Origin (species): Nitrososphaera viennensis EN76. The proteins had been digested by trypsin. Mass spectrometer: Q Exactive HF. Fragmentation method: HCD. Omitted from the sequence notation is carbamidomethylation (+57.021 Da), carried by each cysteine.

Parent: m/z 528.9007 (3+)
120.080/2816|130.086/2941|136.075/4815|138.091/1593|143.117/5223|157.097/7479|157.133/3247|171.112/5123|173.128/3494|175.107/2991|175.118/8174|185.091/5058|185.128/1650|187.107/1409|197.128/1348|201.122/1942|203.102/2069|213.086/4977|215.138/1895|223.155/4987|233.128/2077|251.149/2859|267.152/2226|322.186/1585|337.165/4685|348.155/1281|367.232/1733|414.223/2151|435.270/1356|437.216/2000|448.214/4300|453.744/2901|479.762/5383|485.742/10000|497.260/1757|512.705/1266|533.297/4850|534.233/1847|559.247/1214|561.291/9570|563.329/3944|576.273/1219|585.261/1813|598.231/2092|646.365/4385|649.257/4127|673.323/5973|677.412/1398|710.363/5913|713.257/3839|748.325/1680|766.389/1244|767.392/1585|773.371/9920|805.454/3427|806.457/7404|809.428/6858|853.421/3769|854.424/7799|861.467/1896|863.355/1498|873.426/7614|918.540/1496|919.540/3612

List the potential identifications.
1. RAWFPDVDEM[Oxidation]M[Oxidation]R: firm

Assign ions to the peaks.
773.371: b6 | 561.291: b4 | 175.118: y1 | 854.424: b7-H2O | 533.297: a4 | 649.257: y5-CH4SO | 713.257: y5 | 120.080: imm. F | 414.223: b3 | 598.231: y4 | 534.233: y4-CH4SO | 748.325: y6-CH4SO | 863.355: y7-CH4SO | 512.705: y8++